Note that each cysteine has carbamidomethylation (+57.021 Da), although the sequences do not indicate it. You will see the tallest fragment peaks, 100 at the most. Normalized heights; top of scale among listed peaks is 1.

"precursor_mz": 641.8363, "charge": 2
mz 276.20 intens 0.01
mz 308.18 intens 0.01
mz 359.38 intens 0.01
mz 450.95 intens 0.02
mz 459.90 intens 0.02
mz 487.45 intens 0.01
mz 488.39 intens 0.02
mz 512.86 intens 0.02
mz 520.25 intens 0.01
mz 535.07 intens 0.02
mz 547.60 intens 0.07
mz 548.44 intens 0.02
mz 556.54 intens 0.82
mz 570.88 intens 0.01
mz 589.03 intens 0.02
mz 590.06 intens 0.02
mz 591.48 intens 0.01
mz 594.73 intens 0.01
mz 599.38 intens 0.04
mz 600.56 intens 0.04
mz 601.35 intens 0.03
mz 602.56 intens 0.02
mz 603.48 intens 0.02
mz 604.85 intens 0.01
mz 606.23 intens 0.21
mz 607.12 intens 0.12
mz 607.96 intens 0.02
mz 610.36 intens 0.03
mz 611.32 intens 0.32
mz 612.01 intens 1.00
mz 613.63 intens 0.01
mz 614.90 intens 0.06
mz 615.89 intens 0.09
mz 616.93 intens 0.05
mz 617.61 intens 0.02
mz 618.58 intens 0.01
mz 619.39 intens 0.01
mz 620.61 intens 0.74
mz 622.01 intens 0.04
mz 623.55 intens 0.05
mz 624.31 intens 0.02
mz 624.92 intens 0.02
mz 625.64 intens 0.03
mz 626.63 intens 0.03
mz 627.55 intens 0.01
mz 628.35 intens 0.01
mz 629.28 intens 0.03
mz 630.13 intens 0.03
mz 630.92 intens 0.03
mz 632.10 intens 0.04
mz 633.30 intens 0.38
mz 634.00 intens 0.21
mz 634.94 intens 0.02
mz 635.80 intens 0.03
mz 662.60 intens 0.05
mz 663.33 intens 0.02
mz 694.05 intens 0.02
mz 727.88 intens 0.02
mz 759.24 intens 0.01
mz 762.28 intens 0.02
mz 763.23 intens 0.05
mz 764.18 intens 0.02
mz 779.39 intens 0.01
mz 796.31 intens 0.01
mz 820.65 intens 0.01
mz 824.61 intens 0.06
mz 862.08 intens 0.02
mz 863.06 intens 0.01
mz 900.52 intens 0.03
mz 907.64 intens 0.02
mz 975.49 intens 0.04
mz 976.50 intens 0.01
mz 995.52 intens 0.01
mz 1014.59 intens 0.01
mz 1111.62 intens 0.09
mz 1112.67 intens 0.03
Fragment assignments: 600.56 [y5] | 900.52 [y7] | 1111.62 [y9] | 556.54 [y9 2+] | 633.30 [p-H2O 2+] | 1112.67 [y9 isotope]
Possible identities:
1. [Carbamyl]-QPNHYLQALR, probable
PTMs: carbamylation on the N-terminus | Calculated mass: 1281.6578 Da | Error: +0.2 ppm | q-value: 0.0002 | Protein match: Copine-6 (Cpne6, Q9Z140) | Location: 333-342 | Species: Mus musculus | Order not fixed by the main ion series: P2-N3, H4-Y5, L6-R10

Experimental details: Sample species: Mus musculus. Enzyme: trypsin. Fragmentation by CID; spectra measured on Orbitrap Fusion ETD. Fragment m/z values are accurate only to about 0.5.